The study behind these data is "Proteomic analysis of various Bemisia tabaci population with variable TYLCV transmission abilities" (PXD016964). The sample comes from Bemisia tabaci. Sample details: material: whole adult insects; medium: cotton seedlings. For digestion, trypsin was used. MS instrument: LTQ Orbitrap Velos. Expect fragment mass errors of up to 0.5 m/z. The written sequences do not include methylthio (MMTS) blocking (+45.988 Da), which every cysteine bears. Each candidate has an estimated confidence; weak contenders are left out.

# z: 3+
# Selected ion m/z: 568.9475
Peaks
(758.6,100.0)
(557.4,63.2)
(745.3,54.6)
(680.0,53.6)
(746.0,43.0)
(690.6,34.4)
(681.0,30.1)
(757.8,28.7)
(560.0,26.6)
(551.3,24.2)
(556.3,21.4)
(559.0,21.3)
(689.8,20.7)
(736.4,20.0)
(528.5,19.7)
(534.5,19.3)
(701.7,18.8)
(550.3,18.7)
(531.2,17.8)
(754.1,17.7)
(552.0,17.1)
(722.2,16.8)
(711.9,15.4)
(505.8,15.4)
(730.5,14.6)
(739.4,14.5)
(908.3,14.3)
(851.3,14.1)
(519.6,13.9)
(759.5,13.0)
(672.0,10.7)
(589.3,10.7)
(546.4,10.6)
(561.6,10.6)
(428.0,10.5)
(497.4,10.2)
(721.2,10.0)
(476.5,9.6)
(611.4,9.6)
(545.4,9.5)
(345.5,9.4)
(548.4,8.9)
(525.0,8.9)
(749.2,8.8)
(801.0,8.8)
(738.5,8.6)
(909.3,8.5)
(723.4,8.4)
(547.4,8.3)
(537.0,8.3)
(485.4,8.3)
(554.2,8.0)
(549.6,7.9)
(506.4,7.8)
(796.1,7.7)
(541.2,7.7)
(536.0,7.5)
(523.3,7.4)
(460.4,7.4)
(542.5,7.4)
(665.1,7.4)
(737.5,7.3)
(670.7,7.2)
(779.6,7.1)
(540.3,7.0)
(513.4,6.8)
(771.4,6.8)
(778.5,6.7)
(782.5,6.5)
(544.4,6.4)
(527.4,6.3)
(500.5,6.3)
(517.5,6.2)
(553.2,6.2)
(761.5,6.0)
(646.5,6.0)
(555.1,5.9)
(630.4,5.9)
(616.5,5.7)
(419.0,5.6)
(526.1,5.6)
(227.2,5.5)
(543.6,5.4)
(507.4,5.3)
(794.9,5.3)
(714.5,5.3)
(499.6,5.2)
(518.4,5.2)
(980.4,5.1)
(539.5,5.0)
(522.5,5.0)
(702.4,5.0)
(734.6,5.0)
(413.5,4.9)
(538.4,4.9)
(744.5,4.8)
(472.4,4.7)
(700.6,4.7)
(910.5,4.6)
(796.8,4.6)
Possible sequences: {"NTMHKLEDFEDVVK": "high, 99%"}
Formula: C74H117N19O25S; Monoisotopic mass: 1703.8189 Da; Explained intensity: 20%; Precursor neutral mass: 1703.821 Da
Marked peaks:
| m/z | ion |
|---|---|
| 460.4 | y4 |
| 589.3 | y5 |
| 736.4 | y6 |
| 851.3 | y7 |
| 980.4 | y8 |
| 611.4 | y10++ |
| 680.0 | y11++ |
| 745.3 | y12++ |
| 531.2 | y13+++ |
| 428.0 | b7++ |
| 485.4 | b8++ |
| 559.0 | b9++ |
| 730.5 | b12++ |
| 737.5 | y6 isotope |